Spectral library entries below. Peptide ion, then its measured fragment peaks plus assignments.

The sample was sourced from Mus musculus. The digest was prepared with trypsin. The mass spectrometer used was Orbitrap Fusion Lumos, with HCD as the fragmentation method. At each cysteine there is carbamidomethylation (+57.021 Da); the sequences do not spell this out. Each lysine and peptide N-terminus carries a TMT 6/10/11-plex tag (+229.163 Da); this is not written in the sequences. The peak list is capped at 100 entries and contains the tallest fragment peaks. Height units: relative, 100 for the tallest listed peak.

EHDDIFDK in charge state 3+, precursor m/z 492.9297
> Mz 120.081; intensity 17.1; annotation F immonium
> Mz 178.204; intensity 4.4
> Mz 188.159; intensity 1.0
> Mz 201.123; intensity 2.1
> Mz 225.637; intensity 1.3
> Mz 230.170; intensity 17.5; annotation cleaved tag
> Mz 231.061; intensity 1.4; annotation int(DD)
> Mz 234.642; intensity 25.1
> Mz 235.107; intensity 1.3
> Mz 248.639; intensity 25.8; annotation b(2)++
> Mz 270.161; intensity 5.9
> Mz 292.156; intensity 1.7
> Mz 306.153; intensity 33.6; annotation b(3)++
> Mz 318.669; intensity 1.2
> Mz 327.674; intensity 5.7
> Mz 331.218; intensity 3.7; annotation a(1)
> Mz 354.661; intensity 5.3; annotation b(4)-H2O++
> Mz 359.213; intensity 20.0; annotation b(1)
> Mz 359.249; intensity 1.1; annotation y(1)-NH3
> Mz 363.165; intensity 1.4
> Mz 363.666; intensity 100.0; annotation b(4)++
> Mz 368.120; intensity 2.6; annotation int(HDD)
> Mz 376.276; intensity 42.2; annotation y(1)
> Mz 397.206; intensity 6.4
> Mz 406.211; intensity 6.7
> Mz 468.277; intensity 3.4; annotation a(2)
> Mz 473.292; intensity 1.3; annotation y(2)-H2O
> Mz 477.323; intensity 1.4
> Mz 491.303; intensity 42.4; annotation y(2)
> Mz 496.272; intensity 12.3; annotation b(2)
> Mz 611.298; intensity 11.1; annotation b(3)
> Mz 620.360; intensity 1.7; annotation y(3)-H2O
> Mz 638.371; intensity 47.4; annotation y(3)
> Mz 648.355; intensity 1.2
> Mz 654.340; intensity 2.9
> Mz 708.315; intensity 2.2; annotation b(4)-H2O
> Mz 726.325; intensity 60.8; annotation b(4)
> Mz 751.455; intensity 3.9; annotation y(4)
> Mz 811.414; intensity 2.2; annotation a(5)
> Mz 839.409; intensity 3.1; annotation b(5)
> Mz 866.481; intensity 2.1; annotation y(5)
Confidence in the match: secure

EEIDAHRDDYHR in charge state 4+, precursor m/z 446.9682
> Mz 136.076; intensity 11.4; annotation Y immonium
> Mz 149.023; intensity 3.3
> Mz 149.045; intensity 4.6
> Mz 156.077; intensity 2.2
> Mz 156.592; intensity 3.8; annotation y(2)++
> Mz 157.108; intensity 2.2; annotation y(1)-H2O
> Mz 158.092; intensity 5.6; annotation y(1)-NH3
> Mz 166.061; intensity 2.2
> Mz 167.055; intensity 3.4
> Mz 175.119; intensity 42.7; annotation y(1)
> Mz 176.159; intensity 2.4
> Mz 178.202; intensity 27.7
> Mz 192.077; intensity 2.4
> Mz 209.103; intensity 7.9; annotation int(AH)
> Mz 225.043; intensity 2.6
> Mz 230.170; intensity 20.9; annotation cleaved tag
> Mz 235.119; intensity 2.2
> Mz 238.124; intensity 4.1; annotation y(3)++
> Mz 252.145; intensity 4.0
> Mz 262.614; intensity 4.2
> Mz 269.165; intensity 2.4
> Mz 277.141; intensity 5.2
> Mz 278.124; intensity 2.4
> Mz 284.103; intensity 2.3
> Mz 294.167; intensity 2.0; annotation y(2)-H2O
> Mz 295.151; intensity 4.3; annotation y(2)-NH3
> Mz 298.134; intensity 2.1
> Mz 301.130; intensity 6.1; annotation int(YH)
> Mz 306.120; intensity 3.1
> Mz 312.178; intensity 16.0; annotation y(2)
> Mz 324.130; intensity 4.1; annotation int(DAH)
> Mz 331.218; intensity 21.6; annotation a(1)
> Mz 333.490; intensity 7.5; annotation y(7)+++
> Mz 343.015; intensity 5.4
> Mz 358.229; intensity 2.0
> Mz 359.029; intensity 10.8
> Mz 359.213; intensity 63.4; annotation b(1)
> Mz 361.026; intensity 25.4
> Mz 376.276; intensity 6.1
> Mz 387.162; intensity 2.6; annotation int(RDD)
> Mz 431.202; intensity 6.2; annotation y(6)++
> Mz 439.733; intensity 2.1
> Mz 442.250; intensity 2.0
> Mz 458.215; intensity 3.8; annotation y(3)-NH3
> Mz 460.261; intensity 42.4; annotation a(2)
> Mz 463.205; intensity 2.4
> Mz 469.261; intensity 5.9
> Mz 469.716; intensity 2.5
> Mz 470.244; intensity 2.9; annotation b(2)-H2O
> Mz 475.241; intensity 31.1; annotation y(3)
> Mz 480.232; intensity 5.4; annotation int(DAHR)
> Mz 482.706; intensity 4.8
> Mz 487.250; intensity 2.1
> Mz 487.272; intensity 2.8
> Mz 488.256; intensity 100.0; annotation b(2)
> Mz 488.283; intensity 2.0
> Mz 491.219; intensity 6.5; annotation y(7)-NH3++
> Mz 499.732; intensity 15.2; annotation y(7)++
> Mz 505.235; intensity 2.7
> Mz 505.282; intensity 3.2
> Mz 507.195; intensity 3.6
> Mz 523.274; intensity 5.1
> Mz 524.221; intensity 9.0; annotation int(HRDD)
> Mz 526.245; intensity 3.5; annotation y(8)-H2O++
> Mz 526.739; intensity 3.7; annotation y(8)-NH3++
> Mz 535.250; intensity 24.9; annotation y(8)++
> Mz 555.333; intensity 2.1
> Mz 573.344; intensity 4.7; annotation a(3)
> Mz 578.232; intensity 3.5
> Mz 583.328; intensity 2.1; annotation b(3)-H2O
> Mz 584.253; intensity 4.8; annotation y(9)-NH3++
> Mz 590.269; intensity 11.2; annotation y(4)
> Mz 592.764; intensity 20.3; annotation y(9)++
> Mz 595.259; intensity 19.4
> Mz 601.340; intensity 9.7; annotation b(3)
> Mz 620.324; intensity 2.1
> Mz 638.301; intensity 3.2
> Mz 644.381; intensity 2.5
> Mz 649.305; intensity 2.9; annotation y(10)++
> Mz 655.812; intensity 6.6; annotation b(9)++
> Mz 670.258; intensity 3.2
> Mz 687.285; intensity 5.4; annotation y(5)-H2O
> Mz 688.271; intensity 3.1; annotation y(5)-NH3
> Mz 698.357; intensity 2.9; annotation b(4)-H2O
> Mz 705.295; intensity 10.4; annotation y(5)
> Mz 710.285; intensity 16.9
> Mz 716.367; intensity 26.8; annotation b(4)
> Mz 758.322; intensity 3.5
> Mz 787.404; intensity 3.0; annotation b(5)
> Mz 796.349; intensity 1.9
> Mz 801.364; intensity 2.0
> Mz 824.345; intensity 2.1
> Mz 844.370; intensity 8.5; annotation y(6)-NH3
> Mz 856.323; intensity 1.9
> Mz 867.389; intensity 3.7
> Mz 873.350; intensity 3.3
> Mz 895.380; intensity 4.4
> Mz 982.415; intensity 4.5
> Mz 1010.408; intensity 4.1
> Mz 1027.435; intensity 2.2
Confidence in the match: secure

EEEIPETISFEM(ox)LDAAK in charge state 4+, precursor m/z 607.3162
> Mz 120.081; intensity 12.6; annotation F immonium
> Mz 136.076; intensity 8.0
> Mz 158.118; intensity 30.1
> Mz 159.076; intensity 2.2
> Mz 169.097; intensity 3.0
> Mz 169.133; intensity 2.1
> Mz 178.201; intensity 23.7
> Mz 178.207; intensity 2.9
> Mz 185.092; intensity 2.3
> Mz 186.112; intensity 1.9
> Mz 187.144; intensity 4.5; annotation int(TI-CO)
> Mz 195.076; intensity 2.5
> Mz 197.128; intensity 2.1; annotation int(TI-H2O)
> Mz 199.108; intensity 6.7; annotation int(PE-CO)
> Mz 201.123; intensity 3.0; annotation int(IS)
> Mz 207.113; intensity 7.0; annotation int(SF-CO)
> Mz 213.087; intensity 6.6
> Mz 215.139; intensity 2.1; annotation int(TI)
> Mz 219.174; intensity 2.3
> Mz 227.102; intensity 14.1; annotation int(PE)
> Mz 228.134; intensity 1.9
> Mz 229.118; intensity 4.5; annotation int(LD)
> Mz 230.170; intensity 17.8; annotation cleaved tag
> Mz 233.131; intensity 2.5; annotation int(M(ox)L-CO)
> Mz 235.107; intensity 4.4; annotation int(SF)
> Mz 240.098; intensity 1.7
> Mz 259.074; intensity 4.5; annotation int(EM(ox)-H2O)
> Mz 261.127; intensity 1.9; annotation int(M(ox)L)
> Mz 277.085; intensity 7.9; annotation int(EM(ox))
> Mz 277.118; intensity 2.4; annotation int(FE)
> Mz 280.165; intensity 1.6
> Mz 282.181; intensity 2.1
> Mz 284.124; intensity 4.8
> Mz 284.161; intensity 2.7
> Mz 297.254; intensity 3.4
> Mz 308.186; intensity 3.5; annotation y(4)-H2O++
> Mz 310.140; intensity 14.5; annotation int(PET-H2O)
> Mz 315.155; intensity 3.4
> Mz 326.171; intensity 2.2
> Mz 328.150; intensity 10.4; annotation int(PET)
> Mz 331.218; intensity 2.9; annotation a(1)
> Mz 359.213; intensity 6.5; annotation b(1)
> Mz 364.150; intensity 3.3; annotation int(SFE)
> Mz 376.153; intensity 2.6; annotation int(M(ox)LD)
> Mz 376.276; intensity 53.4; annotation y(1)
> Mz 384.115; intensity 1.7
> Mz 395.229; intensity 1.9
> Mz 413.240; intensity 1.9
> Mz 423.223; intensity 2.9
> Mz 424.154; intensity 3.6; annotation int(FEM(ox))
> Mz 441.234; intensity 2.4; annotation int(IPET)
> Mz 447.313; intensity 42.7; annotation y(2)
> Mz 460.260; intensity 5.3; annotation a(2)
> Mz 488.255; intensity 20.9; annotation b(2)
> Mz 493.174; intensity 1.9
> Mz 505.318; intensity 12.9
> Mz 510.255; intensity 3.7
> Mz 511.186; intensity 2.6; annotation int(SFEM(ox))
> Mz 512.188; intensity 2.6
> Mz 518.350; intensity 39.8; annotation y(3)
> Mz 523.344; intensity 4.9
> Mz 527.293; intensity 1.7
> Mz 528.268; intensity 2.1; annotation int(PETIS)
> Mz 589.303; intensity 20.9; annotation a(3)
> Mz 598.892; intensity 1.9
> Mz 615.366; intensity 4.1; annotation y(4)-H2O
> Mz 616.350; intensity 6.0; annotation y(4)-NH3
> Mz 617.297; intensity 100.0; annotation b(3)
> Mz 633.336; intensity 1.8
> Mz 633.376; intensity 44.2; annotation y(4)
> Mz 640.377; intensity 1.6
> Mz 657.323; intensity 4.0
> Mz 668.382; intensity 1.9
> Mz 686.406; intensity 11.4
> Mz 702.386; intensity 11.8; annotation a(4)
> Mz 728.451; intensity 1.9; annotation y(5)-H2O
> Mz 730.381; intensity 63.3; annotation b(4)
> Mz 732.444; intensity 7.1
> Mz 740.296; intensity 1.9
> Mz 746.460; intensity 11.9; annotation y(5)
> Mz 786.368; intensity 2.1
> Mz 790.450; intensity 2.5
> Mz 799.489; intensity 4.8
> Mz 803.481; intensity 12.6
> Mz 804.374; intensity 2.3
> Mz 829.498; intensity 4.6; annotation y(6)-CH4SO
> Mz 861.471; intensity 2.0
> Mz 862.356; intensity 1.8
> Mz 870.525; intensity 2.1
> Mz 902.548; intensity 1.8
> Mz 956.475; intensity 7.9; annotation b(6)
> Mz 959.566; intensity 5.6
> Mz 967.581; intensity 3.0
> Mz 1039.514; intensity 7.1; annotation b(7)-H2O
> Mz 1057.521; intensity 2.2; annotation b(7)
> Mz 1058.524; intensity 3.0
> Mz 1106.609; intensity 2.3
> Mz 1192.642; intensity 2.4; annotation y(9)-CH4SO
> Mz 1193.639; intensity 2.7; annotation y(9)-CH4SO 13C
> Mz 1257.652; intensity 1.7
Confidence in the match: secure

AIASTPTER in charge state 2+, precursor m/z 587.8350
> Mz 120.081; intensity 12.9
> Mz 133.043; intensity 3.4
> Mz 136.076; intensity 3.2
> Mz 140.680; intensity 2.9
> Mz 141.065; intensity 3.9
> Mz 143.013; intensity 3.1
> Mz 158.092; intensity 4.8; annotation y(1)-NH3
> Mz 165.761; intensity 3.7
> Mz 171.113; intensity 4.4
> Mz 173.128; intensity 3.9
> Mz 173.795; intensity 4.5
> Mz 175.119; intensity 60.4; annotation y(1)
> Mz 178.203; intensity 100.0
> Mz 181.097; intensity 5.7
> Mz 226.118; intensity 5.9
> Mz 230.077; intensity 6.2
> Mz 230.170; intensity 60.7; annotation cleaved tag
> Mz 243.061; intensity 5.0
> Mz 273.213; intensity 12.7; annotation a(1)
> Mz 275.079; intensity 4.2
> Mz 276.882; intensity 3.9
> Mz 301.207; intensity 48.3; annotation b(1)
> Mz 310.139; intensity 5.4
> Mz 376.276; intensity 24.5
> Mz 388.182; intensity 5.4; annotation y(3)-NH3
> Mz 414.291; intensity 31.1; annotation b(2)
> Mz 442.684; intensity 4.5
> Mz 447.312; intensity 6.5
> Mz 463.308; intensity 10.8
> Mz 467.225; intensity 6.9
> Mz 473.329; intensity 15.7
> Mz 485.235; intensity 34.3; annotation y(4)-NH3
> Mz 485.329; intensity 24.5; annotation b(3)
> Mz 502.261; intensity 16.0; annotation y(4)
> Mz 505.319; intensity 6.3
> Mz 531.297; intensity 17.7
> Mz 536.293; intensity 5.7
> Mz 554.351; intensity 10.6; annotation b(4)-H2O
> Mz 565.822; intensity 24.7
> Mz 572.360; intensity 37.5; annotation b(4)
> Mz 578.830; intensity 11.9; annotation prec-H2O++
> Mz 603.514; intensity 4.8
> Mz 629.382; intensity 8.4
> Mz 645.413; intensity 12.1; annotation a(5)
> Mz 655.397; intensity 28.7; annotation b(5)-H2O
> Mz 673.408; intensity 48.0; annotation b(5)
> Mz 690.344; intensity 11.7; annotation y(6)
> Mz 699.390; intensity 7.4
> Mz 717.352; intensity 6.8
> Mz 761.379; intensity 28.0; annotation y(7)
> Mz 858.653; intensity 5.5
> Mz 871.513; intensity 11.4; annotation b(7)
> Mz 874.463; intensity 31.7; annotation y(8)
> Mz 945.500; intensity 23.0
> Mz 975.521; intensity 13.0
> Mz 1000.551; intensity 14.4; annotation b(8)
> Mz 1002.522; intensity 7.6
> Mz 1016.537; intensity 34.7
> Mz 1017.540; intensity 38.6
> Mz 1019.547; intensity 95.5
Confidence in the match: secure

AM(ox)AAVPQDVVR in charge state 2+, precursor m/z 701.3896
> Mz 158.092; intensity 1.0; annotation y(1)-NH3
> Mz 175.119; intensity 8.5; annotation y(1)
> Mz 178.203; intensity 4.3
> Mz 226.119; intensity 2.3
> Mz 230.170; intensity 11.4; annotation cleaved tag
> Mz 257.161; intensity 1.7; annotation y(2)-NH3
> Mz 273.212; intensity 5.8; annotation a(1)
> Mz 274.187; intensity 1.3; annotation y(2)
> Mz 274.220; intensity 2.3
> Mz 301.207; intensity 5.6; annotation b(1)
> Mz 331.242; intensity 1.1
> Mz 341.146; intensity 9.3; annotation int(PQD)
> Mz 373.256; intensity 13.4; annotation y(3)
> Mz 384.244; intensity 2.6; annotation b(2)-CH4SO
> Mz 412.219; intensity 1.6
> Mz 440.214; intensity 3.8; annotation int(VPQD)
> Mz 448.243; intensity 1.3; annotation b(2)
> Mz 455.282; intensity 3.3; annotation b(3)-CH4SO
> Mz 488.283; intensity 1.2; annotation y(4)
> Mz 498.324; intensity 1.2
> Mz 519.280; intensity 1.7; annotation b(3)
> Mz 526.319; intensity 12.2; annotation b(4)-CH4SO
> Mz 539.283; intensity 1.5; annotation int(PQDVV)
> Mz 571.377; intensity 1.7
> Mz 590.317; intensity 5.2; annotation b(4)
> Mz 597.392; intensity 3.0
> Mz 625.387; intensity 20.1; annotation b(5)-CH4SO
> Mz 655.879; intensity 2.2
> Mz 661.390; intensity 1.2; annotation a(5)
> Mz 669.390; intensity 100.0; annotation prec-CH4SO++
> Mz 689.385; intensity 10.5; annotation b(5)
> Mz 693.878; intensity 5.5
> Mz 696.367; intensity 4.6; annotation y(6)-NH3
> Mz 711.378; intensity 1.4
> Mz 713.394; intensity 10.8; annotation y(6)
> Mz 812.462; intensity 3.6; annotation y(7)
> Mz 836.947; intensity 1.0
> Mz 881.483; intensity 3.2
> Mz 883.499; intensity 6.6; annotation y(8)
> Mz 952.520; intensity 5.3
> Mz 954.535; intensity 12.0; annotation y(9)
> Mz 965.524; intensity 7.2; annotation b(8)-CH4SO
> Mz 1009.541; intensity 1.7
> Mz 1011.556; intensity 1.8
> Mz 1029.523; intensity 2.8; annotation b(8)
> Mz 1037.572; intensity 12.9; annotation y(10)-CH4SO
> Mz 1064.591; intensity 1.8; annotation b(9)-CH4SO
> Mz 1080.579; intensity 3.8
> Mz 1108.610; intensity 6.3
> Mz 1162.623; intensity 1.2
> Mz 1163.649; intensity 1.4
> Mz 1165.630; intensity 2.2
> Mz 1179.646; intensity 5.8
> Mz 1180.645; intensity 12.6
> Mz 1182.656; intensity 12.2
> Mz 1183.654; intensity 18.7
> Mz 1247.655; intensity 1.0
Confidence in the match: secure

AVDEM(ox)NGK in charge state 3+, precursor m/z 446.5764
> Mz 120.081; intensity 2.0
> Mz 157.126; intensity 3.3
> Mz 167.082; intensity 2.3
> Mz 173.150; intensity 1.0
> Mz 175.119; intensity 3.9
> Mz 178.204; intensity 1.7
> Mz 195.077; intensity 8.2
> Mz 213.087; intensity 3.6
> Mz 217.064; intensity 1.1
> Mz 230.170; intensity 25.4; annotation cleaved tag
> Mz 245.077; intensity 1.8; annotation int(DE)
> Mz 256.655; intensity 1.8
> Mz 257.148; intensity 1.2
> Mz 259.075; intensity 1.6; annotation int(EM(ox)-H2O)
> Mz 264.098; intensity 1.5
> Mz 273.213; intensity 8.0; annotation a(1)
> Mz 276.671; intensity 1.3
> Mz 277.086; intensity 1.1; annotation int(EM(ox))
> Mz 286.672; intensity 1.1
> Mz 290.146; intensity 1.8
> Mz 298.174; intensity 1.5
> Mz 301.208; intensity 27.5; annotation b(1)
> Mz 307.179; intensity 3.3
> Mz 310.104; intensity 1.3
> Mz 313.244; intensity 4.0
> Mz 330.271; intensity 1.1
> Mz 332.187; intensity 3.8
> Mz 339.693; intensity 1.1
> Mz 351.193; intensity 1.4
> Mz 354.698; intensity 1.3
> Mz 355.190; intensity 3.3
> Mz 362.696; intensity 3.0
> Mz 363.703; intensity 2.4
> Mz 364.195; intensity 1.3
> Mz 372.281; intensity 7.5; annotation a(2)
> Mz 372.709; intensity 6.5
> Mz 376.276; intensity 17.4; annotation y(1)
> Mz 380.695; intensity 2.0
> Mz 389.701; intensity 1.8
> Mz 398.706; intensity 1.7
> Mz 400.276; intensity 21.8; annotation b(2)
> Mz 407.561; intensity 3.9
> Mz 411.204; intensity 1.2
> Mz 413.565; intensity 2.1
> Mz 415.287; intensity 1.2; annotation y(2)-H2O
> Mz 417.303; intensity 5.2
> Mz 419.569; intensity 2.2
> Mz 421.217; intensity 1.5
> Mz 433.298; intensity 39.5; annotation y(2)
> Mz 443.282; intensity 2.1
> Mz 443.318; intensity 4.2
> Mz 490.226; intensity 2.4
> Mz 510.770; intensity 1.4
> Mz 512.304; intensity 2.5
> Mz 513.288; intensity 7.5
> Mz 514.320; intensity 1.6
> Mz 515.303; intensity 100.0; annotation b(3)
> Mz 530.314; intensity 26.9; annotation y(3)-NH3
> Mz 532.330; intensity 1.1
> Mz 540.298; intensity 8.7
> Mz 547.341; intensity 28.5; annotation y(3)
> Mz 548.322; intensity 1.3
> Mz 555.309; intensity 2.8
> Mz 557.325; intensity 1.8
> Mz 558.309; intensity 2.5
> Mz 613.351; intensity 4.2
> Mz 616.351; intensity 15.9; annotation a(4)
> Mz 626.335; intensity 8.4; annotation b(4)-H2O
> Mz 637.295; intensity 1.8
> Mz 641.346; intensity 1.3
> Mz 644.345; intensity 48.7; annotation b(4)
> Mz 661.372; intensity 1.4
> Mz 681.377; intensity 1.3
> Mz 684.352; intensity 2.2
> Mz 724.383; intensity 2.1
> Mz 727.383; intensity 2.5; annotation b(5)-CH4SO
> Mz 744.409; intensity 1.3
> Mz 791.381; intensity 2.3; annotation b(5)
Confidence in the match: secure